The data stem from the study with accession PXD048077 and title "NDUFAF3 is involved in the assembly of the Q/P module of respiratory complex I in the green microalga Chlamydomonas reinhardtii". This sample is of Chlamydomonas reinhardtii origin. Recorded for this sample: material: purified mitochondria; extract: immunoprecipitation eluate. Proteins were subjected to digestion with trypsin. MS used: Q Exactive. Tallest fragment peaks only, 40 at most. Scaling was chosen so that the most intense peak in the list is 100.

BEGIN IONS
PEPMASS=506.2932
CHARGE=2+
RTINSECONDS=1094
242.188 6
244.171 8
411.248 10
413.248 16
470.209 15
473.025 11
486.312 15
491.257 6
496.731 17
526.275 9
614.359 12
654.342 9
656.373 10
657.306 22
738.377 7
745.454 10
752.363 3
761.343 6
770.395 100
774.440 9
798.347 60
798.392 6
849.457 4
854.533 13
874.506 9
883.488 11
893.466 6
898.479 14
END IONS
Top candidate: KLLMDHVR
Probability correct: 99%
Alternative assignments: none
Modifications: none
Formula: C44H78N14O11S
Theoretical neutral mass: 1010.5695 Da
Share of listed intensity explained: 41%
Backbone bonds with an ion: 5 of 7
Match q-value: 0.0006
Protein match: Acetyl-coenzyme A synthetase (CHLRE_07g353450v5, A8JFR9)
Position in protein: 597-604
Observed mass: 1010.572 Da
Stretches of unproven order: H6-R8
Identified fragments:
mz,ion
411.248,y3+
526.275,y4+
657.306,y5+
770.395,y6+
883.488,y7+
242.188,b2+
486.312,b4+